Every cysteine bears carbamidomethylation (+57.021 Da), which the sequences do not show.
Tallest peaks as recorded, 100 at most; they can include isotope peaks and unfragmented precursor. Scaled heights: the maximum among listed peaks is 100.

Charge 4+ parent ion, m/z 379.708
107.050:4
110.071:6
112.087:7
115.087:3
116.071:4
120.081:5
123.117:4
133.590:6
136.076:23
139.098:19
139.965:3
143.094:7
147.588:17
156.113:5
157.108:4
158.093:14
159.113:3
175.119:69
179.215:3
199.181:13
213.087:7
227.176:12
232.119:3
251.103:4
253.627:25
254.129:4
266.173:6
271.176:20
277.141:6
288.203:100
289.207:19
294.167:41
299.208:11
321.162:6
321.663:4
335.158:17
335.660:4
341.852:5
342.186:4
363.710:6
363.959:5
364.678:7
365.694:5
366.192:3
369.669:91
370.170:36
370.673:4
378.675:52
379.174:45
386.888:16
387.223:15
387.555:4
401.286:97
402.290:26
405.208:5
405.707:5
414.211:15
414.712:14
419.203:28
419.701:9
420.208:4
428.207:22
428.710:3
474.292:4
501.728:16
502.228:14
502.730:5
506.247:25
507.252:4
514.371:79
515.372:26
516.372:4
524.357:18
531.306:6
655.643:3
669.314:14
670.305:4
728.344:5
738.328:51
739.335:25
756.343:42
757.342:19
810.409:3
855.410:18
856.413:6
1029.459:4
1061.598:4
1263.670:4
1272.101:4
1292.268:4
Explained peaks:
288.20: y2+
401.29: y3+
369.67: b6-H2O++
514.37: y4+
175.12: y1+
738.33: b6-H2O+
756.34: b6+
294.17: b2+
370.17: b6-H2O++ 13C
419.20: b7-H2O++
402.29: y3+ 13C
515.37: y4+ 13C
506.25: b4+
253.63: b4++
739.34: b6-H2O+ 13C
136.08: immonium Y
428.21: b7++
271.18: y2-NH3+
757.34: b6+ 13C
289.21: y2+ 13C
855.41: b7+
335.16: b5++
147.59: b2++
501.73: b8++
669.31: b5+
502.23: b8++ 13C
158.09: y1-NH3+
199.18: int LL-CO
227.18: int LL
419.70: b7-H2O++ 13C
112.09: immonium R-NH3
213.09: int PD
277.14: b2-NH3+
856.41: b7+ 13C
110.07: immonium H
266.17: a2+
363.71: prec-CH4SO++++
728.34: a6+
363.96: prec-CH4SO++++ 13C
502.73: b8++ 13C2
251.10: int YS
507.25: b4+ 13C
370.67: b6-H2O++ 13C2
254.13: b4++ 13C
1061.60: y9-CH4SO+
516.37: y4+ 13C2
157.11: y1-H2O+
335.66: b5++ 13C
428.71: b7++ 13C
Top hit: RHPDYSVM[+15.9949]LLLR
How sure: secure, 99%
Mods: oxidation on M8
Chemical formula: C67H110N20O18S
Calculated monoisotopic mass: 1514.8028 Da
Share of listed intensity explained: 76%
Bond coverage: 9 of 11
Neutral mass: 1514.803 Da
Residues whose order the peaks leave open: R1-H2, P3-D4

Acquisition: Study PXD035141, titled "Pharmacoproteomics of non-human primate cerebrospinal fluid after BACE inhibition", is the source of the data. The sample was sourced from Macaca mulatta. Sample details: material: cerebrospinal fluid. The digesting enzyme was trypsin. Acquisition: HCD on Q Exactive.